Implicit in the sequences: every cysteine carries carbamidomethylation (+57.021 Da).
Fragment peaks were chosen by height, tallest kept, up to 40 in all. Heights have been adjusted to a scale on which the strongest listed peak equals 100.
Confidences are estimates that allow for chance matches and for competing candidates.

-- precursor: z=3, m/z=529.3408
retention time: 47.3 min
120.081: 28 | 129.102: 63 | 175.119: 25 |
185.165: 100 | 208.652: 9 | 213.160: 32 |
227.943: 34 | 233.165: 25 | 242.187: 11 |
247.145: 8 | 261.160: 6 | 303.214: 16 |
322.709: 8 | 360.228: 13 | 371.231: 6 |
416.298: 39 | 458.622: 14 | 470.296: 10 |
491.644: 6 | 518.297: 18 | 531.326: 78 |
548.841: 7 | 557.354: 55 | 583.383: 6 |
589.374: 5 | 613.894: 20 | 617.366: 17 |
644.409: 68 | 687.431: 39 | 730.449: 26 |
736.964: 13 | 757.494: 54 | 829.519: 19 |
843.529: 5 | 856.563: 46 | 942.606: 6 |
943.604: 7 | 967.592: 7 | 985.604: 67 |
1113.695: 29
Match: LVFLKEVLLDIKR
Probability correct: 99%
Could also be: none
Modifications: none | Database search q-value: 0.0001 | Order not shown by the fragments: none
Peak identities: y1 (175.119); y2 (303.214); y3 (416.298); y3^2+ (208.652); y4 (531.326); y5 (644.409); y5^2+ (322.709); y6 (757.494); y7 (856.563); y8 (985.604); y9 (1113.695); y9^2+ (557.354); y10^2+ (613.894); y11^2+ (687.431); y11^3+ (458.622); y12^2+ (736.964); y12^3+ (491.644); b2 (213.160); b3 (360.228); b6 (730.449); b7 (829.519); b8 (942.606); y8-H2O (967.592); y9-NH3^2+ (548.841); a2 (185.165); int FL-CO (233.165); int LK (242.187); int VF (247.145); int FL (261.160); int LKE (371.231); int LKEV (470.296); int FLKE (518.297); imm F (120.081); b8 iso1 (943.604)

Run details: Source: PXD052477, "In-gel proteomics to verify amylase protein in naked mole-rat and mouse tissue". Species in the dataset: Mus musculus and Heterocephalus glaber. Sample details: extract: in-gel tryptic digest. The proteins were cleaved with trypsin. Fragmentation was carried out by HCD, with Orbitrap Exploris 480 as the instrument.